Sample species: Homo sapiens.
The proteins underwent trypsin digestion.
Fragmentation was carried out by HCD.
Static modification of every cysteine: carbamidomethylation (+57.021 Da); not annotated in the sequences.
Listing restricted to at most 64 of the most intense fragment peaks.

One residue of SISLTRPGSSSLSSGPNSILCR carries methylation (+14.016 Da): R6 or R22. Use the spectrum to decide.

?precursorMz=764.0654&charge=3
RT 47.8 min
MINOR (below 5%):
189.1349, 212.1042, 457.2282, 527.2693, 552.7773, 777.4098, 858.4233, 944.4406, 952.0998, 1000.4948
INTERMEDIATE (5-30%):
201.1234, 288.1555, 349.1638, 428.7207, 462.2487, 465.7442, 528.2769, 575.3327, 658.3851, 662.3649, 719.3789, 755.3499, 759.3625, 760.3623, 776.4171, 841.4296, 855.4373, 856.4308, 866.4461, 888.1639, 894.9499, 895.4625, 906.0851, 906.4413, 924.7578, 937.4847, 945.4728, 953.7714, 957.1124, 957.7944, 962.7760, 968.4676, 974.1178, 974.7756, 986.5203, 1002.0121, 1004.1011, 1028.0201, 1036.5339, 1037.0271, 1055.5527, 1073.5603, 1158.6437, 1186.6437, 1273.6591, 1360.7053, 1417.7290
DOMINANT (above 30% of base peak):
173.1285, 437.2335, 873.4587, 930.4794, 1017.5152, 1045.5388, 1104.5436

The assignment to R22 agrees with y7+ at 873.4587, y8+ at 930.4794 and y10+ at 1104.5436, while the assignment to R6 does not. With the modification at R22, the peptide reads SISLTRPGSSSLSSGPNSILCR[Methyl].

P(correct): 0.99
Fragment assignments: 1045.5388 y20++, 873.4587 y7+, 173.1285 a2+, 930.4794 y8+, 1104.5436 y10+, 1017.5152 y9+, 437.2335 y7++, 1073.5603 b11+, 658.3851 b6+, 462.2487 y3+, 662.3649 y5+, 201.1234 b2+, 1186.6437 b12+, 1417.7290 b15+, 1273.6591 b13+, 1055.5527 b11-H2O+, 1037.0271 y20-NH3++, 776.4171 y6+, 945.4728 y18++, 1360.7053 b14+, 856.4308 y7-NH3+, 575.3327 y4+, 855.4373 y7-H2O+, 986.5203 b10+, 428.7207 y7-NH3++, 759.3625 y15-H2O++, 528.2769 b11-H2O++, 1002.0121 y19++, 288.1555 b3+, 349.1638 y2+, 1036.5339 y20-H2O++, 894.9499 y17++, 1158.6437 a12+, 465.7442 y8++, 457.2282 y8-NH3++, 858.4233 b18++, 212.1042 PN internal, 1000.4948 y9-NH3+, 552.7773 y10++, 189.1349 y1+